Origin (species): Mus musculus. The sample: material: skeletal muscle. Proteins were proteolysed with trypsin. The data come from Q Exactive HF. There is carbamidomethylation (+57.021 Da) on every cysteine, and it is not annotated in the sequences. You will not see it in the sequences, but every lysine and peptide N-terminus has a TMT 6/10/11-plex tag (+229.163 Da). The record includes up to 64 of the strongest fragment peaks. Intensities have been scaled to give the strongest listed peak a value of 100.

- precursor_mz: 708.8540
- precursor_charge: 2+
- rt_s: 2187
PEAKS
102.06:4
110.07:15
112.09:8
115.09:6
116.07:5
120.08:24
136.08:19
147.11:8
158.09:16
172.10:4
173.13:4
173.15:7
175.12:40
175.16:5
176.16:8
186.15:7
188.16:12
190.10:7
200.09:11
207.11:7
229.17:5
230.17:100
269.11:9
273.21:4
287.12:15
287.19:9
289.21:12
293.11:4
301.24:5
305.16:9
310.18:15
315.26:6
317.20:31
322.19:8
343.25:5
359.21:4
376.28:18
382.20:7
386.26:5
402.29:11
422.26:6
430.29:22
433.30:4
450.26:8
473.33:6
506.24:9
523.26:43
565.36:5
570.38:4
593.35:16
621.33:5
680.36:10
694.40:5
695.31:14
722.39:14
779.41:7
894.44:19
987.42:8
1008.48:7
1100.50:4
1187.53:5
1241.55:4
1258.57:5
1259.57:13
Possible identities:
  SIYEGDNSFR (prob. 99%)
Formula: C59[13C]4H94N15[15N]O21; Explained intensity: 62%; Order not shown by the fragments: none
Ions assigned: intact tag (230.17), y(4) (523.26), y(1) (175.12), b(1) (317.20), F immonium (120.08), b(2) (430.29), Y immonium (136.08), b(6) (894.44), b(3) (593.35), y(1)-NH3 (158.09), b(4) (722.39), y(6) (695.31), a(1) (289.21), a(2) (402.29), y(4)-NH3 (506.24), y(2)-NH3 (305.16), R-NH3 immonium (112.09), y(8) (987.42), y(2) (322.19), b(7) (1008.48), b(5) (779.41), a(3) (565.36), a(4) (694.40), int. YE (293.11), y(9) (1100.50), E immonium (102.06)